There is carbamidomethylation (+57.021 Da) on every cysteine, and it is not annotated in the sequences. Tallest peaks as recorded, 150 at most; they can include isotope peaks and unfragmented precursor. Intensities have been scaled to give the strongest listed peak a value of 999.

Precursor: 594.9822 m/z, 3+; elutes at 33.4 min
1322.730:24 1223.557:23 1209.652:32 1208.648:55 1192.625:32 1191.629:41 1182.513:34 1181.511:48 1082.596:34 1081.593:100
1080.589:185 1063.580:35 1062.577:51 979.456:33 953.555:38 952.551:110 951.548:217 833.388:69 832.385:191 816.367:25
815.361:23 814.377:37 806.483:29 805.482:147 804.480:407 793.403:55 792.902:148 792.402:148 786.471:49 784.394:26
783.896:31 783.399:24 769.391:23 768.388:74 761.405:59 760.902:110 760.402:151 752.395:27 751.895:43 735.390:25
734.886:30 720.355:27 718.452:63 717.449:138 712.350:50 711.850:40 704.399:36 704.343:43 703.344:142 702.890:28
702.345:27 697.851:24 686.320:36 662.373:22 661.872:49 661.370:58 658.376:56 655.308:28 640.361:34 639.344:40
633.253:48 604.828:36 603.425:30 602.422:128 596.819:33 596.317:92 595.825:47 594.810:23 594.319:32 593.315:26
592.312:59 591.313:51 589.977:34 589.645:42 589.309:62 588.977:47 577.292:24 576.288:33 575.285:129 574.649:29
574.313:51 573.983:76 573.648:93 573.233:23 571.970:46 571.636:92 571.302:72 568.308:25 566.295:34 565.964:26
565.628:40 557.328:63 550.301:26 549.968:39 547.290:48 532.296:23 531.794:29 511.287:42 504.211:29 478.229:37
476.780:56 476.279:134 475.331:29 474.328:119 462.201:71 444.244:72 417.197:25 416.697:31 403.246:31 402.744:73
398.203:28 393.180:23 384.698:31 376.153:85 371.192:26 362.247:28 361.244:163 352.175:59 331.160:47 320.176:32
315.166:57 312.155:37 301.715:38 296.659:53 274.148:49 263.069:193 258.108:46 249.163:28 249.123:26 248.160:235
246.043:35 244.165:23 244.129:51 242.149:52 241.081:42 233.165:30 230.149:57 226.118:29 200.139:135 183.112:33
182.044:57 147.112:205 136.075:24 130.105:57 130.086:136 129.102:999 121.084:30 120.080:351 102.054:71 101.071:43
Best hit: AKDM[Oxidation]LQEFSDKILTK
Reliability: almost certain, 99%
Chemical formula: C78H131N19O26S | Monoisotopic mass: 1781.9233 Da | Precursor error: +0.8 ppm | Backbone bonds with an ion: 14 of 14 | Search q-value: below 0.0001 | Residues whose order the peaks leave open: none
Peak assignments:
  101.07 immonium Q
  102.05 immonium E
  120.08 immonium F
  121.08 immonium F+i
  129.10 y_1-H2O
  130.09 y_1-NH3
  130.11 y_1-H2O+i
  147.11 y_1
  183.11 b_2-NH3
  200.14 b_2
  230.15 y_2-H2O
  242.15 internal LQ
  244.13 internal KD
  248.16 y_2
  249.16 y_2+i
  258.11 internal QE
  263.07 internal DM[Oxidation]
  301.72 y_5²⁺
  315.17 b_3
  331.16 internal SDK
  352.18 b_6²⁺
  361.24 y_3
  362.25 y_3+i
  371.19 internal LQE
  376.15 internal DM[Oxidation]L
  398.20 b_4-CH4SO
  402.74 y_7²⁺
  403.25 y_7²⁺+i
  416.70 b_7²⁺
  417.20 b_7²⁺+i
  444.24 internal SDKI
  462.20 b_4
  474.33 y_4
  475.33 y_4+i
  476.28 y_8²⁺
  476.78 y_8²⁺+i
  478.23 internal FSDK
  504.21 internal DM[Oxidation]LQ
  511.29 b_5-CH4SO
  531.79 y_9-H2O²⁺
  532.30 y_9-H2O²⁺+i
  547.29 a_5
  571.30 y_14³⁺
  571.64 y_14³⁺+i
  571.97 y_14³⁺+2i
  573.65 precursor-CH4SO³⁺
  573.98 precursor-CH4SO³⁺+i
  574.31 precursor-CH4SO³⁺+2i
  574.65 precursor-CH4SO³⁺+3i
  575.29 b_5
  576.29 b_5+i
  577.29 b_5+2i
  588.98 precursor-H2O³⁺
  589.31 precursor-NH3³⁺
  589.65 precursor-NH3³⁺+i
  589.98 precursor-NH3³⁺+2i
  602.42 y_5
  603.43 y_5+i
  604.83 y_10²⁺
  639.34 b_6-CH4SO
  655.31 b_11²⁺
  661.37 y_11²⁺
  661.87 y_11²⁺+i
  662.37 y_11²⁺+2i
  686.32 b_6-NH3
  702.89 y_12-CH4SO²⁺
  703.34 b_6
  704.34 b_6+i
  711.85 b_12²⁺
  712.35 b_12²⁺+i
  717.45 y_6
  718.45 y_6+i
  734.89 y_12²⁺
  735.39 y_12²⁺+i
  760.40 y_13-CH4SO²⁺
  760.90 y_13-CH4SO²⁺+i
  761.41 y_13-CH4SO²⁺+2i
  768.39 b_13²⁺
  783.40 y_13-H2O²⁺
  783.90 y_13-H2O²⁺+i
  784.39 y_13-H2O²⁺+2i
  786.47 y_7-H2O
  792.40 y_13²⁺
  792.90 y_13²⁺+i
  793.40 y_13²⁺+2i
  804.48 y_7
  805.48 y_7+i
  806.48 y_7+2i
  814.38 b_7-H2O
  815.36 b_7-NH3
  832.39 b_7
  833.39 b_7+i
  951.55 y_8
  952.55 y_8+i
  953.56 y_8+2i
  979.46 b_8
  1062.58 y_9-H2O
  1063.58 y_9-H2O+i
  1080.59 y_9
  1081.59 y_9+i
  1082.60 y_9+2i
  1181.51 b_10
  1182.51 b_10+i
  1191.63 y_10-NH3
  1192.63 y_10-NH3+i
  1208.65 y_10
  1209.65 y_10+i

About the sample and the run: Source species: Prevotella intermedia ATCC 25611 = DSM 20706. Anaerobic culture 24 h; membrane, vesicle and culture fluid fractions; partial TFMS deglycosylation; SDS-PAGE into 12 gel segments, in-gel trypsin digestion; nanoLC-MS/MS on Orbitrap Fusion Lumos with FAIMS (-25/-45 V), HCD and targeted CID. Experimental condition: strain: ATCC 25611; medium: brain-heart infusion and tryptic soy broth with hemin, vitamin K and cysteine; time: 24 h growth. Proteins were cut into peptides with trypsin. Acquisition was done on Orbitrap Fusion Lumos.